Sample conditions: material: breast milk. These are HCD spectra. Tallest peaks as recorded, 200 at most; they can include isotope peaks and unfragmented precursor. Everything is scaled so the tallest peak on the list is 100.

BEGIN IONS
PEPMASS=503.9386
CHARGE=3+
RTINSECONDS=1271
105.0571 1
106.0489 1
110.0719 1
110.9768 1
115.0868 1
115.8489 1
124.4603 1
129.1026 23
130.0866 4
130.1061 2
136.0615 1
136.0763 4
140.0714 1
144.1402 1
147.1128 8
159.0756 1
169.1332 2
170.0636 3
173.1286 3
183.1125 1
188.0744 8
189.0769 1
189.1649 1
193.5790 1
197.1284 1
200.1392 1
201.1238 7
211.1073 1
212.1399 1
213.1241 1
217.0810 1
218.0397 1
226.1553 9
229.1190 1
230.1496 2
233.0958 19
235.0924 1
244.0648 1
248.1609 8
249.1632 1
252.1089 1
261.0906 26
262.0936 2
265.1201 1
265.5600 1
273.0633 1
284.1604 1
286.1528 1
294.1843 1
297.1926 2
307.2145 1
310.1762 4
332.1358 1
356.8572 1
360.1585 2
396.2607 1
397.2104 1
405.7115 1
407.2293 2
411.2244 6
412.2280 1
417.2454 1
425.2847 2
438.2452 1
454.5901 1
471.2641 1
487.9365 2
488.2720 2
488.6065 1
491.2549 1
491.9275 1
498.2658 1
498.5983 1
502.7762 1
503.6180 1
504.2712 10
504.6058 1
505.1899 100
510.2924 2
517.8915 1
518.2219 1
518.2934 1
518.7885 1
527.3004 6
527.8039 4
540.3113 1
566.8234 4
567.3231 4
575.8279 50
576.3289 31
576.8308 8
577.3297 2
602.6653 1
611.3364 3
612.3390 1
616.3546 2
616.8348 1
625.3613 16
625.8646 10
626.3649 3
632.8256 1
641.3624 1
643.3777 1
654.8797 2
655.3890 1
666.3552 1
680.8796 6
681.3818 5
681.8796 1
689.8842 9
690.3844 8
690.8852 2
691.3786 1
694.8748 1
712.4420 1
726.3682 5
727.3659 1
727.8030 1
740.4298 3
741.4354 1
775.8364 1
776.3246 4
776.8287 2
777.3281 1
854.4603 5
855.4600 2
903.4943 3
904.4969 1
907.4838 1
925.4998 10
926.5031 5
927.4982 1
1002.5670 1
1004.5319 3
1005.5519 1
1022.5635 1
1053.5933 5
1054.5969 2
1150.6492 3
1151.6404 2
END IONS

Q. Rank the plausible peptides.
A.
- MEVPKAKDTVYTK 0.99

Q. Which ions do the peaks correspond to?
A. 147.11 y1, 248.16 y2, 411.22 y3, 510.29 y4, 611.34 y5, 726.37 y6, 854.46 y7, 925.50 y8, 1053.59 y9, 527.30 y9 2+, 1150.65 y10, 575.83 y10 2+, 625.36 y11 2+, 417.25 y11 3+, 689.88 y12 2+, 261.09 b2, 360.16 b3, 129.10 y1-H2O, 130.09 y1-NH3, 230.15 y2-H2O, 907.48 y8-H2O, 518.29 y9-H2O 2+, 518.79 y9-NH3 2+, 566.82 y10-H2O 2+, 616.35 y11-H2O 2+, 680.88 y12-H2O 2+, 233.10 a2, 498.27 parent-NH3 3+, 169.13 int VP-CO, 173.13 int TV-CO, 183.11 int TV-H2O, 197.13 int VP, 200.14 int KA, 201.12 int TV, 211.11 int EV-H2O, 217.08 int DT, 226.16 int PK, 229.12 int EV, 265.12 int YT, 297.19 int PKA, 396.26 int VPKA, 425.28 int PKAK, 540.31 int PKAKD, 641.36 int PKAKDT, 136.08 imm Y, 130.11 y1-H2O isotope, 249.16 y2 isotope, 262.09 b2 isotope, 412.23 y3 isotope, 498.60 parent-NH3 3+ isotope, 527.80 y9 2+ isotope, 567.32 y10-H2O 2+ isotope, 576.33 y10 2+ isotope, 576.83 y10 2+ 2nd isotope, 577.33 y10 2+ 3rd isotope, 612.34 y5 isotope, 625.86 y11 2+ isotope, 626.36 y11 2+ 2nd isotope, 681.38 y12-H2O 2+ isotope, 681.88 y12-H2O 2+ 2nd isotope, 690.38 y12 2+ isotope, 690.89 y12 2+ 2nd isotope, 727.37 y6 isotope, 855.46 y7 isotope, 926.50 y8 isotope, 927.50 y8 2nd isotope, 1054.60 y9 isotope